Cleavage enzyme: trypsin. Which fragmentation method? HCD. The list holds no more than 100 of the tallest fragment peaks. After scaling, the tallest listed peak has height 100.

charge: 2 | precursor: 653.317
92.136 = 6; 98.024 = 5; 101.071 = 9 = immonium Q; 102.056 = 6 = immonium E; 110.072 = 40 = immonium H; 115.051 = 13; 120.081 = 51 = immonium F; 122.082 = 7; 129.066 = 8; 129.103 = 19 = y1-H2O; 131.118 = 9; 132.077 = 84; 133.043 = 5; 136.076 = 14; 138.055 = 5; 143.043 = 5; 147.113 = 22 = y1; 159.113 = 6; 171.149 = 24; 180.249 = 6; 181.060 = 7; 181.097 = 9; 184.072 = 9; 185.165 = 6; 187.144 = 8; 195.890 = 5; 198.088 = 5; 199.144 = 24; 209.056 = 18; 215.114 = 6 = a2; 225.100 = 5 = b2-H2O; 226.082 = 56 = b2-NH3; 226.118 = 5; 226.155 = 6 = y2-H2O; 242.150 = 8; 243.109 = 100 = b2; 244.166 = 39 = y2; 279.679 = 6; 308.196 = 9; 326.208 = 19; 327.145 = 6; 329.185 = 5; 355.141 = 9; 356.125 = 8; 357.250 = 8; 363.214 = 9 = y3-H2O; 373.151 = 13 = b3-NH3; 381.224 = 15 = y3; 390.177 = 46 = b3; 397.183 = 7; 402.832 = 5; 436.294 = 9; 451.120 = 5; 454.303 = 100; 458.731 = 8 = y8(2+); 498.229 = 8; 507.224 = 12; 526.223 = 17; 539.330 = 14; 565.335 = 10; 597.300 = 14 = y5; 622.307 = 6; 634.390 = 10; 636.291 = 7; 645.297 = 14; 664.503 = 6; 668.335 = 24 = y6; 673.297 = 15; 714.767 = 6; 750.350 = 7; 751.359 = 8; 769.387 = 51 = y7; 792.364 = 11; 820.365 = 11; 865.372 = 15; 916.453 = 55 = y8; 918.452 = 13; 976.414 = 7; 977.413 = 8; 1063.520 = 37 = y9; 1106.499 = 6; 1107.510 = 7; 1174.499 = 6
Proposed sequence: NQFFTASEHPK (99%)
Molecular formula: C59H84N16O18
Intensity explained: 47%
Precursor neutral mass: 1304.619 Da